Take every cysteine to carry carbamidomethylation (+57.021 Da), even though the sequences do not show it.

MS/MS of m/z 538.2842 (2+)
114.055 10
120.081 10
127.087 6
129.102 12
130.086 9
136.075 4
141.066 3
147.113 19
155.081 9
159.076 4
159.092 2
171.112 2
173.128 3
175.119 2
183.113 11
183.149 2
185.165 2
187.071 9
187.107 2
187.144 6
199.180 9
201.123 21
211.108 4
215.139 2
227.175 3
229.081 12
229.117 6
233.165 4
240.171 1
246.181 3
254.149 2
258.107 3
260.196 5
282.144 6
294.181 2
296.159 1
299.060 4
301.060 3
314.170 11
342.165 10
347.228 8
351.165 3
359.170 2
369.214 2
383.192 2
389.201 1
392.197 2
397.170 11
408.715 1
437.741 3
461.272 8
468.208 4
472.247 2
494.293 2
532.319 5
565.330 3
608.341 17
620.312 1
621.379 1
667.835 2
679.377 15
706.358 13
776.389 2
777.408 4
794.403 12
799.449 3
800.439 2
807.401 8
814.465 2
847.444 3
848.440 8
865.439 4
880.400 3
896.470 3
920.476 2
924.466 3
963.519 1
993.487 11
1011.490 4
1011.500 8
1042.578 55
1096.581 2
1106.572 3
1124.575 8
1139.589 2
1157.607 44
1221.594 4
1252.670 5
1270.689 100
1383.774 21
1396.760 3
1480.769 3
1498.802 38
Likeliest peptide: (pyro)-QVADAFNTVK [90%]
PTMs: cyclisation to pyroglutamate on the N-terminus | Formula: C48H74N12O16 | Calculated monoisotopic mass: 1074.5346 Da | Matched intensity: 22% | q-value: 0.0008
Peaks accounted for: 147.113 -> y(1); 246.181 -> y(2); 347.228 -> y(3); 461.272 -> y(4); 608.341 -> y(5); 679.377 -> y(6); 794.403 -> y(7); 865.439 -> y(8); 211.108 -> b(2); 282.144 -> b(3); 397.170 -> b(4); 468.208 -> b(5); 129.102 -> y(1)-18; 130.086 -> y(1)-17; 296.159 -> y(5)-17^2+; 776.389 -> y(7)-18; 183.113 -> a(2); 254.149 -> a(3); 258.107 -> internal-ADA; 120.081 -> imm. F

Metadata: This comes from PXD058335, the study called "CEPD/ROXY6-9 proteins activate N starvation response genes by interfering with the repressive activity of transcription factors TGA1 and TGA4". Sample source (organism): Arabidopsis thaliana. Conditions of this sample: strain: Col-0; material: root; treatment: biotin 150 µM, 1 h; extract: streptavidin pull-down of biotinylated proteins. Digested with trypsin. Instrument: Q Exactive HF. Where isotope peaks gave a fragment's charge, it was converted to its singly charged m/z.